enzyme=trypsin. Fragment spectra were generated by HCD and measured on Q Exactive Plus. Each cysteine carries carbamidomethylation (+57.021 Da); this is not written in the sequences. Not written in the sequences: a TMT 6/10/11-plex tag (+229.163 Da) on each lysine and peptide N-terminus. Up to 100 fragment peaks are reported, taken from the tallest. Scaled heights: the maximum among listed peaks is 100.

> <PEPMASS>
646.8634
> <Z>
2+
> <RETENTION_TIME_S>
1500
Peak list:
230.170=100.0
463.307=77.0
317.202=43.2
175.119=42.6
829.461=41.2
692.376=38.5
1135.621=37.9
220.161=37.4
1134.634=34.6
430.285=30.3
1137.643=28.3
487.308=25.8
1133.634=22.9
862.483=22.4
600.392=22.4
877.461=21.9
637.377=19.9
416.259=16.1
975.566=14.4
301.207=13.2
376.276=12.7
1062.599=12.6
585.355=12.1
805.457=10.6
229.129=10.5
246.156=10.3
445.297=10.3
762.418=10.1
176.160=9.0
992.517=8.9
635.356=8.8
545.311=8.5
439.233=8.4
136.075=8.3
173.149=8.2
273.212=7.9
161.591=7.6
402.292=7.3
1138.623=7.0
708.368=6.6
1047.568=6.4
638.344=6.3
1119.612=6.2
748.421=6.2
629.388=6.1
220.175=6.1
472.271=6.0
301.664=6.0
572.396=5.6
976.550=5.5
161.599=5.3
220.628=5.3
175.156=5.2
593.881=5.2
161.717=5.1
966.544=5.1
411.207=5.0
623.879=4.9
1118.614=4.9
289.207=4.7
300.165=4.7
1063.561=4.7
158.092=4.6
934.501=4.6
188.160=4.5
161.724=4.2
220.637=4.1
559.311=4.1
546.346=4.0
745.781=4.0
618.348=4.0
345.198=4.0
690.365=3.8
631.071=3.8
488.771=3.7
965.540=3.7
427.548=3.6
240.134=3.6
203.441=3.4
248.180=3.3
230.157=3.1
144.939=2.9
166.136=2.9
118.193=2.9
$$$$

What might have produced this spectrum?
AGNIYEVAAR
Confidence: 0.99
Other contenders: nothing close

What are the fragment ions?
imm. Y at 136.075, y(1)-NH3 at 158.092, y(1) at 175.119, y(2)-NH3 at 229.129, tag ion at 230.170, y(2) at 246.156, a(1) at 273.212, y(3)-NH3 at 300.165, b(1) at 301.207, y(4) at 416.259, b(3) at 472.271, y(5) at 545.311, b(4) at 585.355, precursor-NH3^2 at 638.344, y(6)-H2O at 690.365, y(6) at 708.368, b(5) at 748.421, b(6) at 877.461, y(9) at 992.517, b(8) at 1047.568, b(9) at 1118.614, b(9) 13C at 1119.612

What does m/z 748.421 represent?
The ion at m/z 748.421 is b(5), corresponding to the first 5 residues (AGNIY), charge 1+.